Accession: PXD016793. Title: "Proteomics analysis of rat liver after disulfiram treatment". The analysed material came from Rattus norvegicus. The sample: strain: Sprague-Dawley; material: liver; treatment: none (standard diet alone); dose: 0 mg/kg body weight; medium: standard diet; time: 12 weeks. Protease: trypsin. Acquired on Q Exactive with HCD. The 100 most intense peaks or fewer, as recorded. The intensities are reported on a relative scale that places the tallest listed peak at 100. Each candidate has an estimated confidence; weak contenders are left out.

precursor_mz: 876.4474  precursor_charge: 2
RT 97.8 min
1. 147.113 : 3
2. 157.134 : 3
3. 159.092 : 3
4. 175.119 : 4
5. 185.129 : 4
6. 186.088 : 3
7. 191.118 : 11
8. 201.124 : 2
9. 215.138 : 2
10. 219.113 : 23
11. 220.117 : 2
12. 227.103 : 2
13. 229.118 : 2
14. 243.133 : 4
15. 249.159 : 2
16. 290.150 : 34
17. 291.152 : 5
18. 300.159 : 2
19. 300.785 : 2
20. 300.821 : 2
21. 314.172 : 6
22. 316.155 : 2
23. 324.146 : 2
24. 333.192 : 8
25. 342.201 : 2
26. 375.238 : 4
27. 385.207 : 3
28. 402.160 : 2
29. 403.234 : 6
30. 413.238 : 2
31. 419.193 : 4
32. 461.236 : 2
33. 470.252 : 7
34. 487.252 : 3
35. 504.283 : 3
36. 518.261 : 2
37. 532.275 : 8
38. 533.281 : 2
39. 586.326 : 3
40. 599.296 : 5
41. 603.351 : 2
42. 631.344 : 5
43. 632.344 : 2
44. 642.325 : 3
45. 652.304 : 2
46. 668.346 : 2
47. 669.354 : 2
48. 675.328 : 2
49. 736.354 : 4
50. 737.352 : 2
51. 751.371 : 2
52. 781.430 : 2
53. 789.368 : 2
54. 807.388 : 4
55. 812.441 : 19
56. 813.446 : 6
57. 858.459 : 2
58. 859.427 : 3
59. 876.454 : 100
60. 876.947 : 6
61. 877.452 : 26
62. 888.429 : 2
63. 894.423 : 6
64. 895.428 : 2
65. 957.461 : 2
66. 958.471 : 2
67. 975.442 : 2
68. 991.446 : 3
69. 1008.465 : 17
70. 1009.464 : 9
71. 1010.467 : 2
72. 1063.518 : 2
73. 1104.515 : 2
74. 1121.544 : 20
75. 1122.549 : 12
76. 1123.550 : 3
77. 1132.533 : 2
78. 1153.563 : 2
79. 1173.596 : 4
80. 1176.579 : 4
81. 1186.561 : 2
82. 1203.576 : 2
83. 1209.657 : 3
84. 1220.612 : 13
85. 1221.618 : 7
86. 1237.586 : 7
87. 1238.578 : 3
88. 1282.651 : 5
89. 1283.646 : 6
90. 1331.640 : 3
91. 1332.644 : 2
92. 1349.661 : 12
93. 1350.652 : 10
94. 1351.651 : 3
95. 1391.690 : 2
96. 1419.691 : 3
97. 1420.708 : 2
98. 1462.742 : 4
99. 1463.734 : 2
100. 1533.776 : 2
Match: AFALEVINSAHEHWK
Confidence in the match: 99%
Mods: none
Formula: C81H118N22O22
Monoisotopic mass: 1750.8791 Da
Intensity explained: 55%
Cleavages seen: 13 of 14
Species: Rattus norvegicus
Fragment annotation: y(1) at 147.113, int(AL-CO) at 157.134, immonium W at 159.092, int(AL) at 185.129, a(2) at 191.118, int(EV-CO) at 201.124, int(LE-CO) at 215.138, b(2) at 219.113, b(2) M+1 at 220.117, int(EV) at 229.118, int(LE) at 243.133, b(3) at 290.150, b(3) M+1 at 291.152, int(ALE) at 314.172, int(HW) at 324.146, y(2) at 333.192, int(LEV) at 342.201, a(4) at 375.238, b(4) at 403.234, int(ALEV) at 413.238, int(FALE) at 461.236, y(3) at 470.252, a(5) at 504.283, b(5) at 532.275, b(5) M+1 at 533.281, y(4) at 599.296, a(6) at 603.351, b(6) at 631.344, b(6) M+1 at 632.344, y(11)^2 at 675.328, y(5) at 736.354, y(5) M+1 at 737.352, y(6)-H2O at 789.368, y(6) at 807.388, b(8) at 858.459, y(7) at 894.423, y(7) M+1 at 895.428, y(8)-NH3 at 991.446, y(8) at 1008.465, y(8) M+1 at 1009.464, y(8) M+2 at 1010.467, y(9)-NH3 at 1104.515, y(9) at 1121.544, y(9) M+1 at 1122.549, y(9) M+2 at 1123.550, y(10)-NH3 at 1203.576, y(10) at 1220.612, y(10) M+1 at 1221.618, b(12) at 1282.651, b(12) M+1 at 1283.646, y(11)-H2O at 1331.640, y(11)-H2O M+1 at 1332.644, y(11) at 1349.661, b(13) at 1419.691, y(12) at 1462.742, y(12) M+1 at 1463.734, y(13) at 1533.776